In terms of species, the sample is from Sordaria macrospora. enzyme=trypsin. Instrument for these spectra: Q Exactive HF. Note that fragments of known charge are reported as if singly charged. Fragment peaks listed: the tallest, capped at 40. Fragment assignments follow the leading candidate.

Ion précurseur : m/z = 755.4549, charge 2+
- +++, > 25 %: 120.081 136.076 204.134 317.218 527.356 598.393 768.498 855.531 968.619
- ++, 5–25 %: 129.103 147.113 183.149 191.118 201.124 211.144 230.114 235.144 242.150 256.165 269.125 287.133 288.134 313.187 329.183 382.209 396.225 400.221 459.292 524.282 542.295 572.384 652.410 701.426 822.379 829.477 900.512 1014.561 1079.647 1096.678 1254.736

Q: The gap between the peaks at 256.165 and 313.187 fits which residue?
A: The interval measures 57.022 and matches glycine (G), residue mass 57.021.

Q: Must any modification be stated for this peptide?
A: No.

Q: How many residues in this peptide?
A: 16 amino acid residues.

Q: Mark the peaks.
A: y1-18 (129.103); y1 (147.113); int. PI-28 (183.149); int. IS (201.124); y2 (204.134); int. PI (211.144); int. TQ (230.114); int. QI (242.150); b3 (256.165); int. GTQ-18 (269.125); int. GTQ (287.133); b4 (313.187); y3 (317.218); int. QIS (329.183); b5-18 (396.225); int. LGTQ (400.221); b6-18 (524.282); y5 (527.356); b6 (542.295); y6 (598.393); y8 (768.498); y9 (855.531); y10 (968.619); y11-17 (1079.647); y11 (1096.678); y13 (1254.736)

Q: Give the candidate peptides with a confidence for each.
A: AALGTQISGLAPILGK
Probability: 0.99

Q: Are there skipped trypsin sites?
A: Zero.

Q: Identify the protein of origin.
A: Protein phosphatase PP2A regulatory subunit A (SMACR_01919, A0A8S8ZHQ9), residues 342 to 357.

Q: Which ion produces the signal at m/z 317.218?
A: m/z 317.218 is labelled y3, which refers to the last 3 residues (LGK), charge 1+.